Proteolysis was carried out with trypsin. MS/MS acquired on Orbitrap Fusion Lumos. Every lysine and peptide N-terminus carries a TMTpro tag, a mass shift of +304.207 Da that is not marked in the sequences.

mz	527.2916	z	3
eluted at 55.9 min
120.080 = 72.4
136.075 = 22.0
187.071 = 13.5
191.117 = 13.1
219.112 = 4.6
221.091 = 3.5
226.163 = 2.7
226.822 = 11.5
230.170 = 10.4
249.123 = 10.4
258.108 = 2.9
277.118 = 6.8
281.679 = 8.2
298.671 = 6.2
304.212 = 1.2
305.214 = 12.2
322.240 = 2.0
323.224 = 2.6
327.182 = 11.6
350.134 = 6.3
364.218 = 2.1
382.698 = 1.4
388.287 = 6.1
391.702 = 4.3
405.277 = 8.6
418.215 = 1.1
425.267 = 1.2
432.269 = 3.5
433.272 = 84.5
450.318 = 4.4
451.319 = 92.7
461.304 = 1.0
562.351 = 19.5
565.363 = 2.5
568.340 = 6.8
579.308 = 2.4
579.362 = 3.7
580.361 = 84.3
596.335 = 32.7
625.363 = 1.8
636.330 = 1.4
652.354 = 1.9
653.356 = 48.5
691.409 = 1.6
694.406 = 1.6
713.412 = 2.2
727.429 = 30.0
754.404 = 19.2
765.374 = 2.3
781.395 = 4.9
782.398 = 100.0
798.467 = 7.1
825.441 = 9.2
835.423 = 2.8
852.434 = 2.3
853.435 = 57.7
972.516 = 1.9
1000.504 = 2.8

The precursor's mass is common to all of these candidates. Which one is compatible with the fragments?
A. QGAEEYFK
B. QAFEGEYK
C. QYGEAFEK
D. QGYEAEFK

Choice C, QYGEAFEK.

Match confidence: 99%
Labelled peaks: y1 (451.319), y1(2+) (226.163), y2 (580.361), y3 (727.429), y3(2+) (364.218), y4 (798.467), b1 (433.272), b2 (596.335), b3 (653.356), b4 (782.398), b5 (853.435), b6 (1000.504), y2-H2O (562.351), y2-H2O(2+) (281.679), b2-NH3 (579.308), b3-NH3 (636.330), b4-NH3 (765.374), b5-H2O (835.423), a1 (405.277), a2 (568.340), a3 (625.363), a4 (754.404), a5 (825.441), internal-GE (187.071), internal-AF-CO (191.117), internal-AF (219.112), internal-YG (221.091), internal-FE-CO (249.123), internal-GEA (258.108), internal-FE (277.118), internal-YGE (350.134), imm. F (120.080), imm. Y (136.075), intact tag (305.214)